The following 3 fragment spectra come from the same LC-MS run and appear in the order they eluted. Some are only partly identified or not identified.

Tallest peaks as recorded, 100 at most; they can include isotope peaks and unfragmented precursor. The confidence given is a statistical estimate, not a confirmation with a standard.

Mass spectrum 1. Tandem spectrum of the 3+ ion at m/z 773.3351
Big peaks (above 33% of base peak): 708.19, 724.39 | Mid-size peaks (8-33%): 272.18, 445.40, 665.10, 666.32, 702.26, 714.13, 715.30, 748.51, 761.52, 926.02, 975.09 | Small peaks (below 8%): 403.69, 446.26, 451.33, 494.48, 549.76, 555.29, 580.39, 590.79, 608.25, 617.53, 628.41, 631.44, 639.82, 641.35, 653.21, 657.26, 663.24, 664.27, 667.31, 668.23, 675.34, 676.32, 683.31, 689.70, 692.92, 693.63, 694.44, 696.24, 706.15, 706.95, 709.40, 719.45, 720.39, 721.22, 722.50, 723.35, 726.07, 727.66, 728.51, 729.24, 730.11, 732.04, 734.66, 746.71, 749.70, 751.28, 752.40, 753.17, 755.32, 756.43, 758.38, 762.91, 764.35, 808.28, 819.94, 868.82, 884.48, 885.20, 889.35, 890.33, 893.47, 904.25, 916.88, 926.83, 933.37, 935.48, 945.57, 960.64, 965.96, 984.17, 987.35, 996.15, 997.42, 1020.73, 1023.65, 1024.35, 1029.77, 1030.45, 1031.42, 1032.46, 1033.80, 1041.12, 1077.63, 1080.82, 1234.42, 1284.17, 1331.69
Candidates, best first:
1) (tmtpro)-TERDT(ph)PGHGSGWAET(ph)PR: fairly high, 90%
2) (tmtpro)-T(ph)ERDTPGHGSGWAET(ph)PR: very low, 5%
These differ only in where the modification sits.
Molecular formula: C85[13C]7H143N27[15N]2O37P2 | Species: Mus musculus
Annotated peaks under the best match:
- y13-H3PO4++, 708.19
- b15-H3PO4++, 975.09
- y12++, 666.32
- b5-H3PO4++, 445.40
- b16+++, 715.30
- y2+, 272.18
- b14++, 933.37
- b14-H3PO4++, 884.48
- b8++, 639.82
- y12+, 1331.69
- b8-H3PO4++, 590.79
- y5-H3PO4+, 555.29
- y5+, 653.21
- b5+, 987.35
- b16-H3PO4++, 1023.65

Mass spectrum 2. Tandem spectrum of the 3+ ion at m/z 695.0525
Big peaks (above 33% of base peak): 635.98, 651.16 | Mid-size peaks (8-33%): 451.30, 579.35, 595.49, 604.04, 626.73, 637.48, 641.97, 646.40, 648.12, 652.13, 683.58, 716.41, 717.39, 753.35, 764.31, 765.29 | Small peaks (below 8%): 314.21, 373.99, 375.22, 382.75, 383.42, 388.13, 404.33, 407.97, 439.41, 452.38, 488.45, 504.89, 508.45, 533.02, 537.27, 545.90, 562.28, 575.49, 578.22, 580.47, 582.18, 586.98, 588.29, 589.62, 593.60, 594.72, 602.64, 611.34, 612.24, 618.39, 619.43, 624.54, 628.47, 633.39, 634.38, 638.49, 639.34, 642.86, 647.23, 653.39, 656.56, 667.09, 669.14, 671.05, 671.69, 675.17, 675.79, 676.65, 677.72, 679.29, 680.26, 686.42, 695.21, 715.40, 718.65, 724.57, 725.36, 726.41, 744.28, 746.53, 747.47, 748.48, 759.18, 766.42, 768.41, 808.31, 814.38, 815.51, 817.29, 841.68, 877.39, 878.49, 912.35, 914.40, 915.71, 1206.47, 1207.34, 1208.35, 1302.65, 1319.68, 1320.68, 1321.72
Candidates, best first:
1) (tmtpro)-VQTT(ph)PPPTIQGQK(tmtpro): fairly high, 95%
Molecular formula: C77[13C]14H154N19[15N]4O29P | Species: Mus musculus
Annotated peaks:
- b9-H2O++, 651.16
- b4-H3PO4+, 716.41
- y1+, 451.30
- b4-H3PO4+ isotope, 717.39
- y4+, 764.31
- b11++, 753.35
- b8++, 604.04
- y2+, 579.35
- b10-H2O++, 715.40
- y8++, 586.98
- b4+, 814.38
- y2+ isotope, 580.47
- y4++, 382.75
- y1+ isotope, 452.38
- b9+, 1319.68
- b4+ isotope, 815.51
- b3+, 633.39
- b1+, 404.33
- b9-H3PO4++, 611.34

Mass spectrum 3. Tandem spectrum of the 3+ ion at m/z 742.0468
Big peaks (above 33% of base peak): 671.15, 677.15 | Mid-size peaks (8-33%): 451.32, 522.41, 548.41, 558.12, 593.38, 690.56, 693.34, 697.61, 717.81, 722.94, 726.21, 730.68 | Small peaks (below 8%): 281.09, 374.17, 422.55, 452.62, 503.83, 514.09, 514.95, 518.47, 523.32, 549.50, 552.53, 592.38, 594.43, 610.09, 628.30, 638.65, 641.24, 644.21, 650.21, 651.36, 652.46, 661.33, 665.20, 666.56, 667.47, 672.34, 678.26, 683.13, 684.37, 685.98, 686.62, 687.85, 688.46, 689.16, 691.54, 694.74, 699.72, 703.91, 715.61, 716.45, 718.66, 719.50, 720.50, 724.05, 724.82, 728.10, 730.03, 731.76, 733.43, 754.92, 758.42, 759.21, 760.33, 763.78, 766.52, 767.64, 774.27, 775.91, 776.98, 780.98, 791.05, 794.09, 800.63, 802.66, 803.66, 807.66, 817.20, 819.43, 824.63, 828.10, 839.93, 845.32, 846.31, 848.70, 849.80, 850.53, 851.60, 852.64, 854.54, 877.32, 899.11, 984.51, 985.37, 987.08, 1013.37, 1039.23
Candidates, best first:
1) (tmtpro)-S(ph)SSSLLAS(ph)PSHIAAK(tmtpro): very low, 35%
2) (tmtpro)-S(ph)SSSLLASPS(ph)HIAAK(tmtpro): very low, 10%
3) (tmtpro)-SSS(ph)SLLAS(ph)PSHIAAK(tmtpro): very low, 5%
4) (tmtpro)-SS(ph)SSLLAS(ph)PSHIAAK(tmtpro): very low, 5%
These differ only in where the modification sits.
Annotated peaks under the best match:
- y11-H3PO4++, 697.61
- y3+, 593.38
- y1+, 451.32
- b3-H3PO4+, 548.41
- y2+, 522.41
- y3+ isotope, 594.43
- y2+ isotope, 523.32
- b3-H3PO4+ isotope, 549.50

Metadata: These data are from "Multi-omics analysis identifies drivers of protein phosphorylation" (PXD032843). Species sampled: Mus musculus. Urea lysis, reduction/alkylation, Lys-C/trypsin digestion, TMT16plex (heart, kidney) or TMT11plex (liver) labelling with pooled reference channel, Fe-NTA phosphopeptide enrichment; nanoLC on Orbitrap Eclipse/Lumos, SPS-MS3, FAIMS. Conditions of this sample: strain: Collaborative Cross strains (mixed in multiplex); material: kidney; treatment: fasted 6 hours; extract: Fe-NTA phosphopeptide enrichment; multiplexed samples: male and female mice of 58 Collaborative Cross strains plus pooled reference. Proteins were subjected to digestion with trypsin. Dissociation method: CID. Fragment masses are of low resolution, good to about 0.5 m/z.